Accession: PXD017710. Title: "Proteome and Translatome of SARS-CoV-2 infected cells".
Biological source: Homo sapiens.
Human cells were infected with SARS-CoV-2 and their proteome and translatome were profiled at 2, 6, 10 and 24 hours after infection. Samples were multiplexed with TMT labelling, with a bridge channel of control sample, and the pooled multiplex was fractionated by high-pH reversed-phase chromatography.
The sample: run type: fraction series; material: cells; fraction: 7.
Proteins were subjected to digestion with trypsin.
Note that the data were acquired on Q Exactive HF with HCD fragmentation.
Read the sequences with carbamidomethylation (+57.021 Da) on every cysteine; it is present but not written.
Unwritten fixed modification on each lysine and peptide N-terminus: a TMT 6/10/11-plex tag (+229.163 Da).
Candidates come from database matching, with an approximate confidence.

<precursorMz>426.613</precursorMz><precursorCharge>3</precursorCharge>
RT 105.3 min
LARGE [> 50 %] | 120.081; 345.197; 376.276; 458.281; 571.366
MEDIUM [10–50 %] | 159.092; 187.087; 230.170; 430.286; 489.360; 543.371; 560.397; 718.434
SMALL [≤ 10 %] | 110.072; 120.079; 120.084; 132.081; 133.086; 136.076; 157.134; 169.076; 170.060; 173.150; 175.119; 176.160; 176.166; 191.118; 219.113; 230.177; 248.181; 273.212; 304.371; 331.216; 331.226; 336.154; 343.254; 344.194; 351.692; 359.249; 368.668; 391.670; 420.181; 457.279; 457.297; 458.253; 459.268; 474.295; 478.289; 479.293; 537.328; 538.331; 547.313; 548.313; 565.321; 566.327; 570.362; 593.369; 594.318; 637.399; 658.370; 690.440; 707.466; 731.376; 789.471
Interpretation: DIIFAIK (likely) / DLIFALK (unlikely)
Mass alone cannot separate the I and L versions.
Peak identities under the best match: Imm-F = 120.081, internal-FA-CO = 191.118, internal-FA = 219.113, whole tag = 230.170, b1+ = 345.197, y1-NH3+ = 359.249, y1+ = 376.276, a2+ = 430.286, b2+ = 458.281, y2+ = 489.360, a3+ = 543.371, y3+ = 560.397, b3+ = 571.366, y4-NH3+ = 690.440, y4+ = 707.466, b4+ = 718.434, b5+ = 789.471